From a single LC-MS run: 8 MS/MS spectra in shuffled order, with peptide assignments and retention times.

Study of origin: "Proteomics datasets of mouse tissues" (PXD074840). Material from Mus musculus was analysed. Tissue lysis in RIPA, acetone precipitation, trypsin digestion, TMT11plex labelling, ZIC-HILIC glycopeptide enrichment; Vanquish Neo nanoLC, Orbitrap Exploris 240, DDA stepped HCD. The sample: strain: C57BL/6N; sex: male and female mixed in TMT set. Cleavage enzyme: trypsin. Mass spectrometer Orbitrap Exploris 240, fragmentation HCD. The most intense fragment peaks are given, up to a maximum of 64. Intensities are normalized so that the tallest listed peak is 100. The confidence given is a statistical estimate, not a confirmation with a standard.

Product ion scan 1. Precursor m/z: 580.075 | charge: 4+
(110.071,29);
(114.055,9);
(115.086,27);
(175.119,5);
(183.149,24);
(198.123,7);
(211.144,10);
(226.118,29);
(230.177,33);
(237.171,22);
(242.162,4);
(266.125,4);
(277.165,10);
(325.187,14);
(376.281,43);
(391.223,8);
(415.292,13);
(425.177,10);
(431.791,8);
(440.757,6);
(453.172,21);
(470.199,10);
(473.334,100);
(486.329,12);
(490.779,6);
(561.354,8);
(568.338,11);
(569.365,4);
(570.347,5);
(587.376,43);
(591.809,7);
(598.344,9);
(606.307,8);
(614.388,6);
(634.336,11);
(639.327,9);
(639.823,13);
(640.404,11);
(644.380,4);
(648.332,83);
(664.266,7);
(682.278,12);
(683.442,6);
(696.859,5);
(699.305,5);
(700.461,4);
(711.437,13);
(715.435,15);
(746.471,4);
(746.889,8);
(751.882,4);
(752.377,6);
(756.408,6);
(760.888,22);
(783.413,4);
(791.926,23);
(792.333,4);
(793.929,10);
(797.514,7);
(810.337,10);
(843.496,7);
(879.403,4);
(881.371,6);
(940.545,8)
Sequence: [+42.0106]-ASDHQTQAGK[+229.1629]PQPLNPK[+229.1629]
Confidence: 99%
Lower-ranked matches: none
Annotation: 110.07 (imm H) | 114.06 (b1) | 183.15 (internal PL-CO) | 198.12 (internal PQ-CO) | 211.14 (internal PL) | 226.12 (internal PQ) | 237.17 (y2²⁺) | 266.13 (internal HQ) | 325.19 (internal PLN) | 376.28 (y1) | 425.18 (a4) | 453.17 (b4) | 473.33 (y2) | 569.37 (y3-H2O) | 570.35 (y3-NH3) | 587.38 (y3) | 614.39 (internal QAGK[+229.1629]) | 639.33 (b10-H2O²⁺) | 639.82 (b10-NH3²⁺) | 640.40 (internal GK[+229.1629]PQ) | 648.33 (b10²⁺) | 664.27 (b6-H2O) | 682.28 (b6) | 683.44 (y4-NH3) | 696.86 (b11²⁺) | 700.46 (y4) | 751.88 (b12-H2O²⁺) | 752.38 (b12-NH3²⁺) | 760.89 (b12²⁺) | 792.33 (b7-H2O) | 797.51 (y5) | 810.34 (b7) | 881.37 (b8)
RT (min): 30.6

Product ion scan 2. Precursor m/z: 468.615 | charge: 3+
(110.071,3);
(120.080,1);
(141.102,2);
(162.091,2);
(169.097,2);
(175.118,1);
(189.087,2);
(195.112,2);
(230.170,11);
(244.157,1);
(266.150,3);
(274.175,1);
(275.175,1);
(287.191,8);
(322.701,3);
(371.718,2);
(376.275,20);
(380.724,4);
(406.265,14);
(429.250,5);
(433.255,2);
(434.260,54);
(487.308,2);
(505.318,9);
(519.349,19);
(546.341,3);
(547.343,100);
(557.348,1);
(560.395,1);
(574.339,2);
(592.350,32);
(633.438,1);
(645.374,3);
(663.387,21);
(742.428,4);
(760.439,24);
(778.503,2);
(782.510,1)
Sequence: [+229.1629]-GFLPPASEK[+229.1629]
Confidence: 99%
Lower-ranked matches: none
Annotation: 120.08 (imm F) | 141.10 (internal PA-CO) | 169.10 (internal PA) | 195.11 (internal PP) | 230.17 (cleaved tag) | 244.16 (y2-H2O²⁺) | 266.15 (internal PPA) | 287.19 (b1) | 371.72 (y5-H2O²⁺) | 376.28 (y1) | 380.72 (y5²⁺) | 406.27 (a2) | 429.25 (y6²⁺) | 434.26 (b2) | 487.31 (y2-H2O) | 505.32 (y2) | 519.35 (a3) | 547.34 (b3) | 574.34 (y3-H2O) | 592.35 (y3) | 645.37 (y4-H2O) | 663.39 (y4) | 742.43 (y5-H2O) | 760.44 (y5)
RT (min): 45.2

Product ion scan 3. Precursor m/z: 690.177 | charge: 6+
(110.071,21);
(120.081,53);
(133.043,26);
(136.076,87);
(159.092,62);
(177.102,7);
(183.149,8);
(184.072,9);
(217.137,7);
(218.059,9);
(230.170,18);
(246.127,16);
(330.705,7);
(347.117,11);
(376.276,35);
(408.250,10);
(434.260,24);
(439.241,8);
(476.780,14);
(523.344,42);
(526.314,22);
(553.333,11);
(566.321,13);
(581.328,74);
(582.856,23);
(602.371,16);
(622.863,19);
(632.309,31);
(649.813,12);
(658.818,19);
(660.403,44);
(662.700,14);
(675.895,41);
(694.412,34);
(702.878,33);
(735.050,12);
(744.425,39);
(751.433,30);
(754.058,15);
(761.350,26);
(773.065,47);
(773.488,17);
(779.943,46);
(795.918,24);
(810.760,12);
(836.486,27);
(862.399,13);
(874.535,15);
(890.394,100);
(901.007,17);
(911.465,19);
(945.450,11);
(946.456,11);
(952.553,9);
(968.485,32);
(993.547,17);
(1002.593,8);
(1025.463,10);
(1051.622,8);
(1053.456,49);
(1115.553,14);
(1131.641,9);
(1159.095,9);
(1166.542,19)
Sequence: [+229.1629]-GFFLGC[+57.0215]GFNSAGMMLGGGC[+57.0215]GQELAHWIVHGRPEK[+229.1629]
Confidence: 99%
Lower-ranked matches: none
Annotation: 110.07 (imm H) | 120.08 (imm F) | 133.04 (imm C(cam)) | 159.09 (imm W) | 218.06 (internal GC[+57.0215]) | 230.17 (cleaved tag) | 376.28 (y1) | 408.25 (y5²⁺) | 434.26 (b2) | 476.78 (y6²⁺) | 526.31 (y7²⁺) | 553.33 (a3) | 581.33 (b3) | 582.86 (y8²⁺) | 602.37 (y3) | 662.70 (y15³⁺) | 675.90 (y9²⁺) | 694.41 (b4) | 735.05 (y17³⁺) | 744.43 (y10²⁺) | 751.43 (b5) | 754.06 (y18³⁺) | 773.07 (y19³⁺) | 779.94 (y11²⁺) | 810.76 (y20³⁺) | 836.49 (y12²⁺) | 901.01 (y13²⁺) | 911.47 (b6) | 952.55 (y6) | 968.49 (b7) | 993.55 (y15²⁺) | 1051.62 (y7) | 1115.55 (b8) | 1159.10 (y19²⁺)
Apparently also in the isolation window: [+229.1629]-GETDEEYLWC[+57.0215]IEQTLHFK[+229.1629] (4+), giving 523.34 (y2) | 632.31 (b4) | 660.40 (y3) | 761.35 (b5) | 773.49 (y4) | 874.54 (y5) | 890.39 (b6) | 1002.59 (y6) | 1053.46 (b7) | 1131.64 (y7) | 1166.54 (b8)
RT (min): 74.9

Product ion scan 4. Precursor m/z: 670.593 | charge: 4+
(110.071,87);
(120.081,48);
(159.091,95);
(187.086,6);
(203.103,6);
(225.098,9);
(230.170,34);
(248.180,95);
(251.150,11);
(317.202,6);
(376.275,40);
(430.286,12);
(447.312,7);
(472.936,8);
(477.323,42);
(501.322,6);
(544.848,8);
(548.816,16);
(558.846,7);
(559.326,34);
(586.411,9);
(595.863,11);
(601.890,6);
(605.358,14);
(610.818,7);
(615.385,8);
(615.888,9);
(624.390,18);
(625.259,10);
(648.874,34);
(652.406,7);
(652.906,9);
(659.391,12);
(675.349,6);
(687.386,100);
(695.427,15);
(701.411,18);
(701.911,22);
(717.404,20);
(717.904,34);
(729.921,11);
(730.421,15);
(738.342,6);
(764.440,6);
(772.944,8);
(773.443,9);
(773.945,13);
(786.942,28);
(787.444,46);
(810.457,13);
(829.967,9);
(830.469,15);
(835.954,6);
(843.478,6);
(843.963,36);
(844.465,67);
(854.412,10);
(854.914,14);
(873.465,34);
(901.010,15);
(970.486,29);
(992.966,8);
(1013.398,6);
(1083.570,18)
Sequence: [+229.1629]-SLEQWVTEEAGHLC[+57.0215]DAFTK[+229.1629]
Confidence: 99%
Lower-ranked matches: none
Annotation: 110.07 (imm H) | 120.08 (imm F) | 159.09 (imm W) | 230.17 (cleaved tag) | 251.15 (internal HL) | 317.20 (b1) | 376.28 (y1) | 430.29 (b2) | 477.32 (y2) | 559.33 (b3) | 610.82 (y8²⁺) | 624.39 (y3) | 659.39 (a4) | 687.39 (b4) | 695.43 (y4) | 810.46 (y5) | 854.41 (y13²⁺) | 854.91 (y13²⁺+i) | 873.47 (b5) | 970.49 (y6) | 992.97 (b15²⁺) | 1083.57 (y7)
RT (min): 80.5

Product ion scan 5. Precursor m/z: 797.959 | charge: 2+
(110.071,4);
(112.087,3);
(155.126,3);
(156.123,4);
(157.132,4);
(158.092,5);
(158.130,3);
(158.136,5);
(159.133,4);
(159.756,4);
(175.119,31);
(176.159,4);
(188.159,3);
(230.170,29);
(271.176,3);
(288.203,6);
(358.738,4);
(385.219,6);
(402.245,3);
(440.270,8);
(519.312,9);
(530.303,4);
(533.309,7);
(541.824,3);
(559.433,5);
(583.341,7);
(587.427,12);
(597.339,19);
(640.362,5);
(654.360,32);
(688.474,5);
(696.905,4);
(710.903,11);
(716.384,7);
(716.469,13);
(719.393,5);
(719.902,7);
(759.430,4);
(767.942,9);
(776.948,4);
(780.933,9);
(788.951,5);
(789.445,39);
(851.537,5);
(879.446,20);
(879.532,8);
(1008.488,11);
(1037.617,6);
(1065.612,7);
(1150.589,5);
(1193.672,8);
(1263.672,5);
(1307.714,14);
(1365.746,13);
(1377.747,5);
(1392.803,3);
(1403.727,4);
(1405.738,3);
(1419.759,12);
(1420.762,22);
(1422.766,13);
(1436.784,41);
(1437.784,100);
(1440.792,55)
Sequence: [+229.1629]-K[+229.1629]EYWQNLR
Confidence: 99%
Lower-ranked matches: none
Annotation: 112.09 (imm R-NH3) | 158.09 (y1-NH3) | 175.12 (y1) | 230.17 (cleaved tag) | 271.18 (y2-NH3) | 288.20 (y2) | 385.22 (y3-NH3) | 402.25 (y3) | 530.30 (y4) | 533.31 (b4²⁺) | 559.43 (a1) | 587.43 (b1) | 597.34 (b5²⁺) | 654.36 (b6²⁺) | 688.47 (a2) | 710.90 (b7²⁺) | 716.38 (y5) | 716.47 (b2) | 788.95 (parent-H2O²⁺) | 789.45 (parent-NH3²⁺) | 851.54 (a3) | 879.45 (y6) | 879.53 (b3) | 1008.49 (y7) | 1037.62 (a4) | 1065.61 (b4) | 1193.67 (b5) | 1307.71 (b6)
RT (min): 40.0

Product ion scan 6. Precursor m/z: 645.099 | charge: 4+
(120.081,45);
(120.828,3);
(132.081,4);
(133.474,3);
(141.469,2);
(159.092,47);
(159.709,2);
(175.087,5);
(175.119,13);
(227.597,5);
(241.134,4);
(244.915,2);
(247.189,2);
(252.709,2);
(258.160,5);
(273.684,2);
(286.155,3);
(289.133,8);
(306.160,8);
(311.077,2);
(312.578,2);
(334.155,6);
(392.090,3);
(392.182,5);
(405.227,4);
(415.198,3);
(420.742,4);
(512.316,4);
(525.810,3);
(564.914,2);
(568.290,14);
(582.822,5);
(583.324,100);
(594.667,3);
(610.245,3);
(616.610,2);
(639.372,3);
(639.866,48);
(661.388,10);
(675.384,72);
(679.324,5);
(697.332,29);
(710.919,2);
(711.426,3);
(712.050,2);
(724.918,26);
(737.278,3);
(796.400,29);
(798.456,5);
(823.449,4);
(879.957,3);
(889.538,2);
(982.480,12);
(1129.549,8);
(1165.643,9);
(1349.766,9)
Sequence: [+229.1629]-DRPIEPLDLAVFWVEYVMR
Confidence: 99%
Lower-ranked matches: none
Annotation: 120.08 (imm F) | 159.09 (imm W) | 175.12 (y1) | 258.16 (internal WV-CO) | 286.16 (internal WV) | 289.13 (y2-NH3) | 306.16 (y2) | 334.16 (internal FW) | 392.18 (internal VEY) | 405.23 (y3) | 415.20 (internal WVE) | 420.74 (b5²⁺) | 525.81 (b7²⁺) | 568.29 (y4) | 583.32 (b8²⁺) | 639.87 (b9²⁺) | 675.38 (b10²⁺) | 679.32 (y5-H2O) | 697.33 (y5) | 724.92 (b11²⁺) | 796.40 (y6) | 798.46 (b12²⁺) | 823.45 (b5-NH3) | 982.48 (y7) | 1129.55 (y8) | 1165.64 (b8) | 1349.77 (b10)
RT (min): 98.3

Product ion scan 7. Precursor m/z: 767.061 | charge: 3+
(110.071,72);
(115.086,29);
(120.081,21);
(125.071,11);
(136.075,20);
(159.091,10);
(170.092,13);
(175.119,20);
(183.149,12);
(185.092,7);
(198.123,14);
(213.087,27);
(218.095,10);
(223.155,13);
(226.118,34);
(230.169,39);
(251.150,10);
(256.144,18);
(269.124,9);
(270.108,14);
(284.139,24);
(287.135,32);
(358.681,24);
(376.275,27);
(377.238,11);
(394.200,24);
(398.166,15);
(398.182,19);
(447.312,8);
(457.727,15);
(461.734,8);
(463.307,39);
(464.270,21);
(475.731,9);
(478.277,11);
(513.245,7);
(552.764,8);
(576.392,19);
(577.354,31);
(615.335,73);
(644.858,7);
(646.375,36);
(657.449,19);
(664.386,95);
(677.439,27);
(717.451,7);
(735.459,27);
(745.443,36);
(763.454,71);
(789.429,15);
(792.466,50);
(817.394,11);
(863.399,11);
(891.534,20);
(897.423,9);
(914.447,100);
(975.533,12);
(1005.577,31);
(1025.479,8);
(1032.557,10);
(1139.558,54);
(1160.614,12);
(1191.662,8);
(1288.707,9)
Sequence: [+229.1629]-FSISVPDGQPQPSDHGVFR
Confidence: 99%
Lower-ranked matches: none
Annotation: 110.07 (imm H) | 120.08 (imm F) | 175.12 (y1) | 185.09 (internal PS) | 198.12 (internal QP-CO) | 213.09 (internal PD) | 226.12 (internal QP) | 230.17 (cleaved tag) | 270.11 (internal PDG) | 377.24 (b1) | 398.17 (internal PDGQ) | 457.73 (y8²⁺) | 464.27 (b2) | 478.28 (y4) | 513.25 (y9-NH3²⁺) | 577.35 (b3) | 615.34 (y5) | 646.38 (b4-H2O) | 664.39 (b4) | 735.46 (a5) | 745.44 (b5-H2O) | 763.45 (b5) | 817.39 (y7) | 897.42 (y8-NH3) | 914.45 (y8) | 975.53 (b7) | 1025.48 (y9-NH3) | 1032.56 (b8) | 1139.56 (y10) | 1160.61 (b9)
RT (min): 53.1

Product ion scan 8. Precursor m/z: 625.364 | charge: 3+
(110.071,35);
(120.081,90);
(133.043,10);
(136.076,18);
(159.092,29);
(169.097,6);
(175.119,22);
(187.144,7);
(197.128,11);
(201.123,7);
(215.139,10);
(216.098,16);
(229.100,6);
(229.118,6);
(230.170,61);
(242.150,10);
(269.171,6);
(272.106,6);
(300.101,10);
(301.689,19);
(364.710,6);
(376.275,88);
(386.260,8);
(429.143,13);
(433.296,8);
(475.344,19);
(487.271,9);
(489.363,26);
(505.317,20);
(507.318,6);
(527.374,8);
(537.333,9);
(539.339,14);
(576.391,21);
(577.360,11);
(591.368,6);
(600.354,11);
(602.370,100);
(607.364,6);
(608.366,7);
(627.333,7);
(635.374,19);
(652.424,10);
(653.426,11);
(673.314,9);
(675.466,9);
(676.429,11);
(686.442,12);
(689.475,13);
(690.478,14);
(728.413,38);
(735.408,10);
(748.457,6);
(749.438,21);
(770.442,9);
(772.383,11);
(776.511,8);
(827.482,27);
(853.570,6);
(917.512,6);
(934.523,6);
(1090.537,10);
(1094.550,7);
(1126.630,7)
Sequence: [+229.1629]-QELQVIADLC[+57.0215]VK[+229.1629]
Confidence: 99%
Lower-ranked matches: none
Annotation: 133.04 (imm C(cam)) | 230.17 (cleaved tag) | 376.28 (y1) | 475.34 (y2) | 487.27 (b2) | 600.35 (b3) | 635.37 (y3) | 728.41 (b4) | 748.46 (y4) | 827.48 (b5) | 934.52 (y6) | 1126.63 (b8)
RT (min): 64.6